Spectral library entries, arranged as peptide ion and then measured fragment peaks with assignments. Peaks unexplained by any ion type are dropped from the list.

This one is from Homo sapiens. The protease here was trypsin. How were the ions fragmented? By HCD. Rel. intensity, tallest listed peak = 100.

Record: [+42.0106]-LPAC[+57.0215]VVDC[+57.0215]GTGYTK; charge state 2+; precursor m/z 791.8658
128.107	8	a1
129.102	16	y1-H2O
130.086	12	y1-NH3
133.043	25	C(cam) immonium
136.075	21	Y immonium
141.102	56	PA-CO internal
147.112	22	y1
169.096	64	PA internal
204.080	2	AC[+57.0215]-CO internal
230.149	7	y2-H2O
232.073	7	AC[+57.0215] internal
232.110	32	C[+57.0215]V-CO internal
248.159	25	y2
253.153	23	b2
260.105	20	C[+57.0215]V internal
324.190	7	b3
329.126	100	PAC[+57.0215] internal
359.173	5	C[+57.0215]VV internal
393.212	11	y3-H2O
411.222	9	y3
428.195	35	PAC[+57.0215]V internal
468.244	22	y4
527.261	14	PAC[+57.0215]VV internal
569.289	8	y5
626.311	17	y6
642.290	9	PAC[+57.0215]VVD internal
714.318	16	y13^2
786.343	36	y7
901.366	54	y8
1000.435	79	y9
1081.488	2	y10-H2O
1099.502	30	y10
1242.506	5	y11-NH3
1259.537	32	y11
1330.578	18	y12
Assignment confidence: confident, 99%

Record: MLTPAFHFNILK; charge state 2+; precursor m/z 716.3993
104.054	19	M immonium
110.072	11	H immonium
120.081	33	F immonium
129.103	23	y1-H2O
130.087	18	y1-NH3
141.103	8	PA-CO internal
147.113	36	y1
169.098	14	PA internal
187.145	8	LT-CO internal
197.130	8	LT-H2O internal
199.108	18	TP internal
215.139	13	LT internal
217.138	100	a2
245.133	64	b2
252.136	6	TPA-H2O internal
260.198	14	y2
270.145	10	TPA internal
346.180	22	b3
459.767	7	y7^2
487.325	6	y4
495.287	8	y8^2
543.810	66	y9^2
585.328	6	y10-H2O^2
585.829	7	y10-H2O^2 M+1
594.333	26	y10^2
600.293	7	PAFHF internal
634.397	9	y5
643.349	6	b11^2
714.338	8	PAFHFN internal
771.457	12	y6
918.523	14	y7
989.556	10	y8
1086.614	55	y9
1187.661	16	y10
Assignment confidence: confident, 99%